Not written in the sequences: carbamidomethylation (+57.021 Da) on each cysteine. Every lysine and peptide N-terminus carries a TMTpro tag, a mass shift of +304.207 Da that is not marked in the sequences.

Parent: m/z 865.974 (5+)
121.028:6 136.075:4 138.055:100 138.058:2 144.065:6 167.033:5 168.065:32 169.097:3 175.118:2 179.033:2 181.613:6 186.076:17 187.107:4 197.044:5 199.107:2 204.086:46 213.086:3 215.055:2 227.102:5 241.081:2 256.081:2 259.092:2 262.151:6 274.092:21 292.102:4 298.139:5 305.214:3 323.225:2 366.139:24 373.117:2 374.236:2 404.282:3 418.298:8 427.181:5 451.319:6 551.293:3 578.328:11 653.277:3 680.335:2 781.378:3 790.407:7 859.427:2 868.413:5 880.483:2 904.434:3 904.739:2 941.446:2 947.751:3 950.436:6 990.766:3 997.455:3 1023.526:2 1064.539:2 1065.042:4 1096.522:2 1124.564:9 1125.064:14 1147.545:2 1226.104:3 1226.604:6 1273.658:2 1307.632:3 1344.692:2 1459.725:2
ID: LCPDCPLLAPLN(+2278.81)DSR picked at isotope +2 (confidence 90%)
Mods: an N-glycan of composition HexNAc5Hex6NeuAc1 on N12; Formula: C168[13C]7H288N28[15N]2O90S2; Explained intensity: 73%; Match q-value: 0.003; Protein match: Alpha-2-HS-glycoprotein (AHSG, P12763); Species: Bos taurus
Peak identities: oxonium HexNAc fragment at 138.06, oxonium HexNAc fragment at 144.07, oxonium HexNAc-2H2O at 168.07, internal AP at 169.10, y1+ at 175.12, oxonium HexNAc-H2O at 186.08, oxonium HexNAc at 204.09, internal PD at 213.09, y2+ at 262.15, oxonium NeuAc-H2O at 274.09, oxonium NeuAc at 292.10, whole tag at 305.21, oxonium HexHexNAc at 366.14, internal CPD at 373.12, b1+ at 418.30, b2+ at 578.33, b4+ at 790.41, b5+ at 950.44, Y1++ at 1124.56, Y1++ M+1 at 1125.06, Y2++ at 1226.10, Y2++ M+1 at 1226.60, b8+ at 1273.66, b9+ at 1344.69

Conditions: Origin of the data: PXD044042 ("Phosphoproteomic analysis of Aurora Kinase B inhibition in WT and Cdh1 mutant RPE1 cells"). organism=Homo sapiens. Conditions of this sample: strain: RPE1; material: cells; tmt mix: wild type and Cdh1 mutant, barasertib and untreated. The digest was prepared with trypsin. Spectra were recorded on Orbitrap Eclipse using HCD fragmentation.